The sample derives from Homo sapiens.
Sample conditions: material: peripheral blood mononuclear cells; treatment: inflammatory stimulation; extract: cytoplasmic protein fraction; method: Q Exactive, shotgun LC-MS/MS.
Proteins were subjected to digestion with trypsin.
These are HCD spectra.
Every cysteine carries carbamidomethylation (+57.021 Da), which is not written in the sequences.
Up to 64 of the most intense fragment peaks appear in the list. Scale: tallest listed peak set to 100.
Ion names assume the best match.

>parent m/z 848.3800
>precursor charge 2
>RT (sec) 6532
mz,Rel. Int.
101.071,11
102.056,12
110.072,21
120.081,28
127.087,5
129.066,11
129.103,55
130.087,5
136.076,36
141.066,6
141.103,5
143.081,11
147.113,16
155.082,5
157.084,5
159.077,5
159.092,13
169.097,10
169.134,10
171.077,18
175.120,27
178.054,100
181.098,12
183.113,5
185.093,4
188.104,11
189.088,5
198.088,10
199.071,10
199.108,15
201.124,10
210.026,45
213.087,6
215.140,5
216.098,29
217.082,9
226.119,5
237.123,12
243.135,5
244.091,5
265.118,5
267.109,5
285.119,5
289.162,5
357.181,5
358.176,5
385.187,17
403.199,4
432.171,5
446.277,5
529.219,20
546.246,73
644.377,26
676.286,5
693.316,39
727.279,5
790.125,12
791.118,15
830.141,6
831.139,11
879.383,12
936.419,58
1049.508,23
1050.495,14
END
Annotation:
102.06: imm E
120.08: imm F
159.09: imm W
175.12: y1+
188.10: a2+
198.09: b2-H2O+
199.07: b2-NH3+
216.10: b2+
285.12: b3-H2O+
289.16: y2+
432.17: y3-NH3+
529.22: y4-NH3+
546.25: y4+
676.29: y5-NH3+
693.32: y5+
879.38: y6+
936.42: y7+
1049.51: y8+
Candidates, best first: {"NTSTNEIGWFPCNR": "firm"}
Formula: C72H106N22O24S; Calculated mass: 1694.7471 Da; Intensity explained: 39%; Taxon: Homo sapiens; Order not shown by the fragments: N1-T2, S3-E6, P11-C12